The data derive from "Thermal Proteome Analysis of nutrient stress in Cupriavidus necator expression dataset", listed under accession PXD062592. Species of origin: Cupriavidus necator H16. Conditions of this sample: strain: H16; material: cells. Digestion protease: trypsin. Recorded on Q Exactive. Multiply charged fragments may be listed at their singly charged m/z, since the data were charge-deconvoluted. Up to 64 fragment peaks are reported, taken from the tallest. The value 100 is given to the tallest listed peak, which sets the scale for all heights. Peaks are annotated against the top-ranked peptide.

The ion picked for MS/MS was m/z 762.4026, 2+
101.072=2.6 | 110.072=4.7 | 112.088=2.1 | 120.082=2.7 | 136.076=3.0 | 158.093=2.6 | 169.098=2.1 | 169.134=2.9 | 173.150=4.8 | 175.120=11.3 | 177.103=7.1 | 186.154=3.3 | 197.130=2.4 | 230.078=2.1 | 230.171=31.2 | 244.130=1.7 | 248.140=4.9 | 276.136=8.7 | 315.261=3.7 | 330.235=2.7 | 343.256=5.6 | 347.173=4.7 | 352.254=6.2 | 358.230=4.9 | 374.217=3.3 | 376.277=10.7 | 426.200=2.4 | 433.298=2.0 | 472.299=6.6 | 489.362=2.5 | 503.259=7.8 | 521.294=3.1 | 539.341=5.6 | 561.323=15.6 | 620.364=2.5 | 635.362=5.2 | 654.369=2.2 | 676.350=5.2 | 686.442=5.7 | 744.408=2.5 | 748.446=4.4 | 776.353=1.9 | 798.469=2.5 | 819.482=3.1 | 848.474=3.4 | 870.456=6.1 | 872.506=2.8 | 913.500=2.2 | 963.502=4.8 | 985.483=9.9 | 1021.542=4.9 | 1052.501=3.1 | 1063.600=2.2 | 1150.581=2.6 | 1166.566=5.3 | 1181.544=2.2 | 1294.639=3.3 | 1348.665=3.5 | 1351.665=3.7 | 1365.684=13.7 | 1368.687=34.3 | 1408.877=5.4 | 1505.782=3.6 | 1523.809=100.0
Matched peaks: immonium Q = 101.072, immonium R-NH3 = 112.088, immonium Y = 136.076, y1-NH3 = 158.093, y1 = 175.120, tag ion = 230.171, a1 = 315.261, b1 = 343.256, y3 = 374.217, b2 = 472.299, y4 = 503.259, b3 = 635.362, b4 = 748.446, y7 = 776.353, b5 = 819.482, b7 = 1021.542, y9 = 1052.501, b8 = 1150.581, y10 = 1181.544
First choice: [TMT6plex]-LEYLASDEAQR [high, 99%]
Mods: a TMT 6/10/11-plex tag on the N-terminus
Molecular formula: C63[13C]4H107N16[15N]O23
Error: +5.0 ppm
Matched intensity: 24%
Backbone bonds with an ion: 8 of 10
Order not fixed by the main ion series: S6-D7, A9-Q10